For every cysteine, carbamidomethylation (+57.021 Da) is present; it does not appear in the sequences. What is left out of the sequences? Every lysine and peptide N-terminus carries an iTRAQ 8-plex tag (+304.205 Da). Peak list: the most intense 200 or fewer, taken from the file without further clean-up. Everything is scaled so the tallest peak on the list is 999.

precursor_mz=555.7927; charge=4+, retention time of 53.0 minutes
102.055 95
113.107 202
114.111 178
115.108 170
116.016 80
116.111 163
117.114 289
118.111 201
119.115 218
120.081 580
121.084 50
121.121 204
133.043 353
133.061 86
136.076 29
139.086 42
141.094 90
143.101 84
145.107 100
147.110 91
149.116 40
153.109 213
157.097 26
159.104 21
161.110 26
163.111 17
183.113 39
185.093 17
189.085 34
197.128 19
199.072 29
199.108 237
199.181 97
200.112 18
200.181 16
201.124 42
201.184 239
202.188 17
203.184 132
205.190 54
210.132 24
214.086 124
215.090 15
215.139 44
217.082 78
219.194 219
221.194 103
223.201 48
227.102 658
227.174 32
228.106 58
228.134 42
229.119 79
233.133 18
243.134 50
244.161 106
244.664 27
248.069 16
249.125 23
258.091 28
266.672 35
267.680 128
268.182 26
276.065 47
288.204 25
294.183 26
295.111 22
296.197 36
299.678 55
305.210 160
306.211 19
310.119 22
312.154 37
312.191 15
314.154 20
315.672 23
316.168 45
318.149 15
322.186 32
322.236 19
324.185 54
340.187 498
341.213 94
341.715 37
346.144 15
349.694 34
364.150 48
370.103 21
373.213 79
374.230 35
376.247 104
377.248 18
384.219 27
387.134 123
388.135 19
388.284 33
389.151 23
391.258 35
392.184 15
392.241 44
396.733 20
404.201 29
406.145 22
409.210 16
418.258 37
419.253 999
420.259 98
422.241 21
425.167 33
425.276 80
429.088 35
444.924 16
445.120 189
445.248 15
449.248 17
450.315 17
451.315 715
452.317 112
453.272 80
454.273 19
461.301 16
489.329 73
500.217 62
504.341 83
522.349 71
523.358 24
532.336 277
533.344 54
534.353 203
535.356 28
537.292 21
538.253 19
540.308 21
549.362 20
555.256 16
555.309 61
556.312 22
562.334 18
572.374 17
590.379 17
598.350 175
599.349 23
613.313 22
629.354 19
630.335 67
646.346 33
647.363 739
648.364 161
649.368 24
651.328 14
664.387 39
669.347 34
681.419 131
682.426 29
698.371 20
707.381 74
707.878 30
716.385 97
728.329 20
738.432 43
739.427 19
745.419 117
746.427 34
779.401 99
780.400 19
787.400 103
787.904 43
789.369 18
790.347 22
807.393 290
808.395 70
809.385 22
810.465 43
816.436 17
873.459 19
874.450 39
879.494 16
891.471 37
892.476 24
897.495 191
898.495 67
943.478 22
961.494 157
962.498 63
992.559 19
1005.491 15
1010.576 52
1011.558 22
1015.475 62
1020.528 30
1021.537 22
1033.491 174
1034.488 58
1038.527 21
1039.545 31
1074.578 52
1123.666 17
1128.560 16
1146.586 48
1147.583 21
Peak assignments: 451.32 is y(1) +K, 598.35 is y(2) +M(ox), 299.68 is y(2)^2, 745.42 is y(3) +F, 373.21 is y(3)^2, 874.45 is y(4) +E, 961.49 is y(5) +S, 1074.58 is y(6) +I, 707.38 is y(9)^2 +PEL, 787.40 is y(10)^2 +C, 419.25 is b(1) +N, 532.34 is b(2) +L, 647.36 is b(3) +D, 807.39 is b(4) +C, 1033.49 is b(6) +PE, 1146.59 is b(7) +L, 534.35 is y(2)-CH4SO, 267.68 is y(2)-CH4SO^2, 681.42 is y(3)-CH4SO, 341.21 is y(3)-CH4SO^2, 810.47 is y(4)-CH4SO, 897.50 is y(5)-CH4SO, 943.48 is y(5)-H2O, 1010.58 is y(6)-CH4SO, 1123.67 is y(7)-CH4SO, 698.37 is y(9)-H2O^2, 629.35 is b(3)-H2O, 630.34 is b(3)-NH3, 1015.48 is b(6)-H2O, 1128.56 is b(7)-H2O, 391.26 is a(1), 504.34 is a(2), 779.40 is a(4), 1005.49 is a(6), 340.19 is internal PEL, 346.14 is internal SEF-H2O, 364.15 is internal SEF, 387.13 is internal CPE, 389.15 is internal LDC, 453.27 is internal PELI, 500.22 is internal CPEL, 540.31 is internal PELIS, 669.35 is internal PELISE, 102.06 is imm. E, 133.04 is imm. C(cam), 305.21 is tag ion, 113.11 is reporter ion, 114.11 is reporter ion, 115.11 is reporter ion, 116.11 is reporter ion, 117.11 is reporter ion, 118.11 is reporter ion, 119.12 is reporter ion, 121.12 is reporter ion, 268.18 is y(2)-CH4SO^2 M+1, 306.21 is tag ion M+1, 341.72 is y(3)-CH4SO^2 M+1, 388.14 is internal CPE M+1, 420.26 is b(1) M+1, 452.32 is y(1) M+1, 454.27 is internal PELI M+1, 533.34 is b(2) M+1, 535.36 is y(2)-CH4SO M+1, 599.35 is y(2) M+1, 648.36 is b(3) M+1, 649.37 is b(3) M+2, 682.43 is y(3)-CH4SO M+1, 707.88 is y(9)^2 M+1, 746.43 is y(3) M+1, 780.40 is a(4) M+1, 787.90 is y(10)^2 M+1, 808.40 is b(4) M+1, 809.39 is b(4) M+2, 898.50 is y(5)-CH4SO M+1, 962.50 is y(5) M+1, 1034.49 is b(6) M+1, 1147.58 is b(7) M+1
ID: NLDCPELISEFM(ox)K, 99%
PTMs: oxidation on M12
Molecular formula: C83[13C]14H158N22[15N]2O30S2
Calculated mass: 2219.1428 Da
Matched intensity: 59%
Bonds covered: 11 of 12
Protein match: Cbx5 protein (Cbx5, B2RYU7)
Position in protein: 56-68
Measured neutral mass: 2219.142 Da
Order taken from the database: P5-E6

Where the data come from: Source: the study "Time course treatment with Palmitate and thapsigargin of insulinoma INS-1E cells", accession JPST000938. Species sampled: Rattus rattus. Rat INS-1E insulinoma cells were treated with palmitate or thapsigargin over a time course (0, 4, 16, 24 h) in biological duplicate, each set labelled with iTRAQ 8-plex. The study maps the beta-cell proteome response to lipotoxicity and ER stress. Sample conditions: material: INS-1E insulinoma cells; strain: INS-1E. Protease used: trypsin. Instrument: LTQ Orbitrap Velos, HCD.